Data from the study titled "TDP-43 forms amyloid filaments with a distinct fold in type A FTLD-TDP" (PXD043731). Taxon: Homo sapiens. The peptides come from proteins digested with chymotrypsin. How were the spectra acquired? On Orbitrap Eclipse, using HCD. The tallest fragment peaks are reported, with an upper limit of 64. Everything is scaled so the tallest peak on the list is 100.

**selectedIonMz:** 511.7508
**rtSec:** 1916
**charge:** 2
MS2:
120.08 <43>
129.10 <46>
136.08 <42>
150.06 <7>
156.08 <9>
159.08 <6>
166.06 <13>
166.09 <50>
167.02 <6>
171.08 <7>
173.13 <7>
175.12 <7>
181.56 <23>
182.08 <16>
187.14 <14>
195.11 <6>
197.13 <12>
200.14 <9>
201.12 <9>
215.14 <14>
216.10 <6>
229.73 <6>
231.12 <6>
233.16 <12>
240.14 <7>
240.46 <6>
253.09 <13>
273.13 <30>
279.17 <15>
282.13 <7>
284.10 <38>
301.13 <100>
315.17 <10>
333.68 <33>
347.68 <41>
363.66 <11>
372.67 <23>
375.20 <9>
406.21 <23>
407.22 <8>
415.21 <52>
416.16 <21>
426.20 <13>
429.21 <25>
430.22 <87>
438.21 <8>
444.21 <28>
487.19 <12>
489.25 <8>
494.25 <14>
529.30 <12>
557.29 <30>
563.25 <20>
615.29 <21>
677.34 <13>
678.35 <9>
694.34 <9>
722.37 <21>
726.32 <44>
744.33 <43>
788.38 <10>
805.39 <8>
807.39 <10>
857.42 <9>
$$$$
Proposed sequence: YHDAKEIF
ID confidence: 0.99
Precursor mass error: +0.1 ppm; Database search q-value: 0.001; Protein's organism: Homo sapiens; Precursor neutral mass: 1021.487 Da; Residues whose order the peaks leave open: none
Peaks accounted for: 120.08: imm. F, 136.08: imm. Y, 166.09: y1, 200.14: int AK, 253.09: int HD, 273.13: a2, 279.17: y2, 301.13: b2, 315.17: int DAK, 363.66: b6-H2O++, 372.67: b6++, 416.16: b3, 429.21: b7++, 430.22: y7++, 444.21: int DAKE, 487.19: b4, 615.29: b5, 722.37: y6, 726.32: b6-H2O, 744.33: b6, 857.42: b7